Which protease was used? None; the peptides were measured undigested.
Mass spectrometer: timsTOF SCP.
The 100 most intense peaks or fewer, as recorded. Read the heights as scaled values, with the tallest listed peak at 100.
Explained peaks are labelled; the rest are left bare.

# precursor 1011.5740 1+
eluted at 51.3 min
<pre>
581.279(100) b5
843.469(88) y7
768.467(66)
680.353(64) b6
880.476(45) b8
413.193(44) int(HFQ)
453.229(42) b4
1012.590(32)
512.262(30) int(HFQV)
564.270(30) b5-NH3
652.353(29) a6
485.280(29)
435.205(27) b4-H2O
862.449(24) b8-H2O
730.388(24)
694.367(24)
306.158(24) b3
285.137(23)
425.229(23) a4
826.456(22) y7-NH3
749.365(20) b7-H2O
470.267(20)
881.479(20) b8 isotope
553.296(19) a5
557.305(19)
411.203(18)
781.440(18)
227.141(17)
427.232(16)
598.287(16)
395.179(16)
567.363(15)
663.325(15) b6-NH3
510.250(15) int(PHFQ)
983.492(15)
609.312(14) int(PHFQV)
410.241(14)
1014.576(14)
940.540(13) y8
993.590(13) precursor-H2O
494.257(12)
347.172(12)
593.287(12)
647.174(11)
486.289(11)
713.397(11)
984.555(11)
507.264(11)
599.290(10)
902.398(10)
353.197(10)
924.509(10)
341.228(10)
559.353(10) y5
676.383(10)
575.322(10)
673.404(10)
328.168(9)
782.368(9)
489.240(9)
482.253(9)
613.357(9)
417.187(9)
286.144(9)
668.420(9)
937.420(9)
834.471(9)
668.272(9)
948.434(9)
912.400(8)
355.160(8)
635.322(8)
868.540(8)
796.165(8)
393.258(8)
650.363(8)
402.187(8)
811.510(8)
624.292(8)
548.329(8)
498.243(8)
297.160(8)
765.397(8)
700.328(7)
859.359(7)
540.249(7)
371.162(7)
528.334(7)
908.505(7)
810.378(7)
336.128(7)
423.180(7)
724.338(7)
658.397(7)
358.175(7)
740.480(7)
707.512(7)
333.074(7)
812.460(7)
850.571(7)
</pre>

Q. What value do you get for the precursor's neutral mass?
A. It is 1010.567 Da, since (m/z − 1.00728) × 1 gives that value.

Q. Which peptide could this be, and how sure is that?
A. APHFQVSLL (very high)

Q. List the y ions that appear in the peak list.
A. y5, y7 and y8.

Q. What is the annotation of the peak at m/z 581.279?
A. That peak, m/z 581.279, is b5: the first 5 residues (APHFQ), charge 1+.